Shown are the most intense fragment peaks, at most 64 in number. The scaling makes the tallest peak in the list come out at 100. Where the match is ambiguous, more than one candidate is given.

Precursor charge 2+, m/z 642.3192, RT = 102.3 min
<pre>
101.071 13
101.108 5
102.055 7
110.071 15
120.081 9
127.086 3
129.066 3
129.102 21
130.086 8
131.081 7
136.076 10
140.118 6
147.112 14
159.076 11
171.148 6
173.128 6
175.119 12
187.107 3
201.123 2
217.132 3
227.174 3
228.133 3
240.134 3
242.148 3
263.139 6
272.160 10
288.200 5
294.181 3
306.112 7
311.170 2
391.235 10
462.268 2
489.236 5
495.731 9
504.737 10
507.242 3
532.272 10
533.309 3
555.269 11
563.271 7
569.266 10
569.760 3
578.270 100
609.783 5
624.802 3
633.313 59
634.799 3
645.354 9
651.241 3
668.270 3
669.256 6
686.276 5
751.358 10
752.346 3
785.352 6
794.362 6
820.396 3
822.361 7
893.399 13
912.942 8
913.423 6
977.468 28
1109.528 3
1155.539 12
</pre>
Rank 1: SAIVQVDAAPFK plus a calcium ion in place of two protons (+37.947 Da), site not determined
Confidence: good
Not ruled out: none found
Precursor neutral mass: 1282.624 Da
Assigned peaks: immonium Q 101.07; immonium K 101.11; immonium F 120.08; y1-H2O 129.10; y1-NH3 130.09; a2 131.08; y1 147.11; b2 159.08; internal-AAP 240.13; b3 272.16; y2 294.18; y3 391.24; y4 462.27; y5 533.31; parent-H2O^2+ 633.31; y6-H2O 668.27; y6-NH3 669.26; y6 686.28; y7 785.35; b8 822.36; b9 893.40; y8 913.42

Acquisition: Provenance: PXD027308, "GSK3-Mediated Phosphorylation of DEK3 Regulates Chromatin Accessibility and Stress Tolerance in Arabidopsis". The sample was taken from Arabidopsis thaliana. Proteins were proteolysed with trypsin. How were the spectra acquired? On Q Exactive, using HCD.